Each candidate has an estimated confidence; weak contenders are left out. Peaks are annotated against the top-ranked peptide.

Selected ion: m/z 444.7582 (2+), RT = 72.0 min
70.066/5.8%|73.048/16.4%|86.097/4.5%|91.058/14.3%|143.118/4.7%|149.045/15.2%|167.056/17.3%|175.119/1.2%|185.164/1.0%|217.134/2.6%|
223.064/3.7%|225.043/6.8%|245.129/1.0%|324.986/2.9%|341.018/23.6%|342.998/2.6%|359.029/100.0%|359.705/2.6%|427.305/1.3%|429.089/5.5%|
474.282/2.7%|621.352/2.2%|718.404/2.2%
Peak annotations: 175.119 (y1+), 474.282 (y3+), 621.352 (y4+), 718.404 (y5+), 359.705 (y5++), 143.118 (a2+), 70.066 (immonium P), 86.097 (immonium L/I)
Matches:
- GLPFWLR - 0.90
Mods: none
Calculated mass: 887.5018 Da
Precursor error: +0.1 ppm
Explained intensity: 11%
Bond coverage: 4 of 6
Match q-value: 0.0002
Organism: Mus musculus
Measured neutral mass: 887.502 Da
Order not fixed by the main ion series: G1-L2, W5-L6

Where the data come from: This sample is of Mus musculus origin. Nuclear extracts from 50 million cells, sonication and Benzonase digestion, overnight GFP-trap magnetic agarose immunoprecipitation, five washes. The sample: material: nuclear extract; extract: GFP-trap immunoprecipitate. Digestion enzyme: trypsin. Setup: Q Exactive HF-X, HCD.